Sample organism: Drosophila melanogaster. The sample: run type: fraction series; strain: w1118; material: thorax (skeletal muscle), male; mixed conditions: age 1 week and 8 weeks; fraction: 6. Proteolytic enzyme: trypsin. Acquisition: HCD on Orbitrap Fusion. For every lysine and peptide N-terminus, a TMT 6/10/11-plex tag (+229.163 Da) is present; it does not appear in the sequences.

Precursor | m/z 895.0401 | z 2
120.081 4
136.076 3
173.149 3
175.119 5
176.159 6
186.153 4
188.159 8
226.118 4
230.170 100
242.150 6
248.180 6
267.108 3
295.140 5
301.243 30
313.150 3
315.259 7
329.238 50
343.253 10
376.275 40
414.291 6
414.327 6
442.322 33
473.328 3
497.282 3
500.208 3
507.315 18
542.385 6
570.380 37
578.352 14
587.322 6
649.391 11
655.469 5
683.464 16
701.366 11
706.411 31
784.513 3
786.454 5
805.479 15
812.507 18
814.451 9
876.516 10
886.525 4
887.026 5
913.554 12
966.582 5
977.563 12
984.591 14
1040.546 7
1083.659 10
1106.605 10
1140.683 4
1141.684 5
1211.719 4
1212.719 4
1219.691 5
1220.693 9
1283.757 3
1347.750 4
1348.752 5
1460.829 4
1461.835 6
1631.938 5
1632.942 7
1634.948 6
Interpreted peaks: 376.275 [y1 +K], 507.315 [y2 +M], 578.352 [y3 +A], 649.391 [y4 +A], 706.411 [y5 +G], 805.479 [y6 +V], 876.516 [y7 +A], 977.563 [y8 +T], 1106.605 [y9 +E], 1219.691 [y10 +L], 1347.750 [y11 +Q], 1460.829 [y12 +I], 329.238 [b1 +V], 442.322 [b2 +I], 570.380 [b3 +Q], 683.464 [b4 +L], 812.507 [b5 +E], 913.554 [b6 +T], 984.591 [b7 +A], 1083.659 [b8 +V], 1140.683 [b9 +G], 1211.719 [b10 +A], 966.582 [b7-H2O], 301.243 [a1], 414.327 [a2], 542.385 [a3], 655.469 [a4], 784.513 [a5], 886.525 [prec-NH3(2+)], 242.150 [int. IQ], 230.170 [tag ion], 887.026 [prec-NH3(2+) M+1], 1141.684 [b9 M+1], 1212.719 [b10 M+1], 1348.752 [y11 M+1], 1461.835 [y12 M+1]
Match: VIQLETAVGAAMK
Assignment confidence: high
Modifications: only the fixed ones | Formula: C74[13C]8H143N17[15N]2O22S | Bond coverage: 12 of 12 | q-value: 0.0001 | Precursor neutral mass: 1788.066 Da | Order taken from the database: none